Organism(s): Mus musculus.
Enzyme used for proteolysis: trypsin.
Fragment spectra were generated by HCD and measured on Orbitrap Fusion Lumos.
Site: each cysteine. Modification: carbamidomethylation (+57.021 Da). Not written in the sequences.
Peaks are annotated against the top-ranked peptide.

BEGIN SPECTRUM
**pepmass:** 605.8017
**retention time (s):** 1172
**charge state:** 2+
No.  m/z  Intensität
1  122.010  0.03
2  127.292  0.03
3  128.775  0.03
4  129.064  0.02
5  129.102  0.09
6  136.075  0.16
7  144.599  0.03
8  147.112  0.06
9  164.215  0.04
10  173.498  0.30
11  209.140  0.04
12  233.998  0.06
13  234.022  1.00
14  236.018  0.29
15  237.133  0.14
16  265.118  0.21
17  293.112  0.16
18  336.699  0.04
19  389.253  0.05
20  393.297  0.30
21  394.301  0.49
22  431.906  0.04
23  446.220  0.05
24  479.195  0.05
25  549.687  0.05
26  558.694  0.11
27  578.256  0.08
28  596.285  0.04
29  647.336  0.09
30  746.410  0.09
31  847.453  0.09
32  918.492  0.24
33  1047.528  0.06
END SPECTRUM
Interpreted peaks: y1+ +K at 147.112 | y3+ +NK at 389.253 | y5+ +EE at 647.336 | y6+ +V at 746.410 | y7+ +T at 847.453 | y8+ +A at 918.492 | y9+ +E at 1047.528 | b2+ +YE at 293.112 | y1-H2O+ at 129.102 | a2+ at 265.118 | Imm-Y at 136.075
ID: YEATVEENKK (99%)
Modifications: none
Theoretical neutral mass: 1209.5877 Da
Error: +0.9 ppm
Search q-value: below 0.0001
Protein match: c-Myc-binding protein (Mycbp, Q9EQS3)
Residues: 76-85
Taxon: Mus musculus
Precursor neutral mass: 1209.589 Da
Stretches of unproven order: N8-K9